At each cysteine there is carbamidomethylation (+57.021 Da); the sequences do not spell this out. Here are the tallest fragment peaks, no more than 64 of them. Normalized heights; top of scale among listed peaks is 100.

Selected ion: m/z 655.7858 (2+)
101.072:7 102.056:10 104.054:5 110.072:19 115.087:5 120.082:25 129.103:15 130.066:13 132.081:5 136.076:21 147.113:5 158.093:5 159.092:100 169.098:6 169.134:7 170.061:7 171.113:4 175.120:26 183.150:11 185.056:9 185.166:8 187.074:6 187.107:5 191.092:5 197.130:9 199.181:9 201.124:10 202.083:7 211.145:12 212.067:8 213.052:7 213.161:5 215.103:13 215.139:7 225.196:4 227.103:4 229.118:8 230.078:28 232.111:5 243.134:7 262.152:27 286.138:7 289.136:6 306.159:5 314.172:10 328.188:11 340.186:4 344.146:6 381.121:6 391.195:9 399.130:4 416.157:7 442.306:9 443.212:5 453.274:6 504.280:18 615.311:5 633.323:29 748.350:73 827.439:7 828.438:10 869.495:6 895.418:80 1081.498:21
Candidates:
#1 DNWFDELESR	firm, 99%
Error: -0.3 ppm
Bonds covered: 8 of 9
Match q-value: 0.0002
Protein: DUF6980 domain-containing protein (SRIMR7_05145, A0ABY3YU32)
Position in protein: 70-79
Species: Streptomyces rimosus
Matched peaks: 102.056 = imm E, 120.082 = imm F, 158.093 = y1-NH3, 159.092 = imm W, 175.120 = y1, 202.083 = a2, 212.067 = b2-H2O, 213.052 = b2-NH3, 215.139 = internal EL-CO, 230.078 = b2, 243.134 = internal EL, 262.152 = y2, 391.195 = y3, 399.130 = b3-NH3, 416.157 = b3, 504.280 = y4, 615.311 = y5-H2O, 633.323 = y5, 748.350 = y6, 895.418 = y7, 1081.498 = y8

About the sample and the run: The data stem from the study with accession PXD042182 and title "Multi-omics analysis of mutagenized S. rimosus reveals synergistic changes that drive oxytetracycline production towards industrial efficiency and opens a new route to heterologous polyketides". Species: Streptomyces rimosus subsp. rimosus. Sample conditions: material: cells. Cleaved with trypsin. Data acquired on Q Exactive HF. The software merged each recognised isotope cluster into one peak at charge 1.